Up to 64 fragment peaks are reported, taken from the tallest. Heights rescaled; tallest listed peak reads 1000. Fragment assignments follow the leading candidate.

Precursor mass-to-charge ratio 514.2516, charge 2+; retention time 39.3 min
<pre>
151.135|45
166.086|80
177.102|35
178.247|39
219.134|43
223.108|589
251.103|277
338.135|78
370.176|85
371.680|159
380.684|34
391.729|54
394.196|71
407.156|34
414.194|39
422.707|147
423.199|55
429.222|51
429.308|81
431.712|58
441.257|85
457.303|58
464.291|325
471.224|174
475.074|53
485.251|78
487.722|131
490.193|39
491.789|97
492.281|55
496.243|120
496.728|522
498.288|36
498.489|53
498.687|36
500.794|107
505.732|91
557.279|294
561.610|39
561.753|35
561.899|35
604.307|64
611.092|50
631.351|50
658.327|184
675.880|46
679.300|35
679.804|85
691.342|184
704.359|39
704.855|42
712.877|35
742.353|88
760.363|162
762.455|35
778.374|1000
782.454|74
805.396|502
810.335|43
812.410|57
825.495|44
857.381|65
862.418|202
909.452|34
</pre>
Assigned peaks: y1 +F = 166.086; y2 +G = 223.108; y3 +F = 370.176; y4 +T = 471.224; b4 = 429.222; b5 +Q = 557.279; b6 +T = 658.327; b7 +F = 805.396; b8 +G = 862.418; b8^2 = 431.712; b7-18^2 = 394.196; b8-18^2 = 422.707; b8-17^2 = 423.199
First choice: SRNAQTFGF 0.99
Calculated mass: 1026.4883 Da
Mass error: +0.3 ppm
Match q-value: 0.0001
From protein: Protein diaphanous homolog 3 (DIAPH3, Q9NSV4)
Residues: 854-862
Neutral mass: 1026.489 Da
Likely interfering peptide: SYSSTFHSL (2+, m/z 514.74): y2 = 219.134; b2 = 251.103; b3 = 338.135; y5 = 604.307; y6 = 691.342; y7 = 778.374

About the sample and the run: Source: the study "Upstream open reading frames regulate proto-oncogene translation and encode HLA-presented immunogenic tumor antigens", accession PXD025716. Source organism: Homo sapiens. Sample details: material: CD34-enriched hematopoietic progenitor cells from mobilized blood; clinical group: benign (no hematological malignancy); extract: HLA class I peptides (W6/32 immunoaffinity); method: nano-LC-MS/MS, Orbitrap Fusion Lumos, CID, positive. The analysis was done without digesting the sample with a protease. Fragmented using CID.